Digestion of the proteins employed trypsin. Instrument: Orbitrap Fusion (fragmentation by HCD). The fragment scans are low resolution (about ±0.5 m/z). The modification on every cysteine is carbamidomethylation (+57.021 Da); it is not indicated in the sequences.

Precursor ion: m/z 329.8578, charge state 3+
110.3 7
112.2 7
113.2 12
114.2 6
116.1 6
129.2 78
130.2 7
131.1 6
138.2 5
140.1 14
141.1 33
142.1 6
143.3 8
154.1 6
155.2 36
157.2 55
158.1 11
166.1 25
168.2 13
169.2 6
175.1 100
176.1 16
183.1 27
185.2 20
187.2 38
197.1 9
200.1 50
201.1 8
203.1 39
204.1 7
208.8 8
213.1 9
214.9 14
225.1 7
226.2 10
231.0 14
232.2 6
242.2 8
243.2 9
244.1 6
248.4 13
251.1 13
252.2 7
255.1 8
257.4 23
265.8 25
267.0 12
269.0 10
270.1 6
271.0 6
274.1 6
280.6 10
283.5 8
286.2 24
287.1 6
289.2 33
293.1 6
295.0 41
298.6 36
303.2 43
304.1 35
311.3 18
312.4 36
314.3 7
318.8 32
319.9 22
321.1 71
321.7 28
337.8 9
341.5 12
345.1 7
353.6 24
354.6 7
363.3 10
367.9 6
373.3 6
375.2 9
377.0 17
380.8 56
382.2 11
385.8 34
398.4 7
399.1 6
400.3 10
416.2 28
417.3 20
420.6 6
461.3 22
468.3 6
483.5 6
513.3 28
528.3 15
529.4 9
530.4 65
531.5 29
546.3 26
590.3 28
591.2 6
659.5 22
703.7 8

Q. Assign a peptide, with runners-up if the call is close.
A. NLTENLKR
Confidence: 0.99
Other possibilities: none in contention

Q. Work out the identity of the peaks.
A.
* 175.1 = y1
* 530.4 = y4
* 380.8 = y6^2+
* 200.1 = a2
* 303.2 = y2
* 531.5 = y4 13C
* 416.2 = y3
* 265.8 = y4^2+
* 659.5 = y5

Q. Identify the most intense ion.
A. The ion y1 accounts for m/z 175.1: the last residue (R), charge 1+.

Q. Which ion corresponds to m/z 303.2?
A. Ion y2 is the peak at m/z 303.2: the last 2 residues (KR), charge 1+.

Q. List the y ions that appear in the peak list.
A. y1, y2, y3, y4, y5 and y6.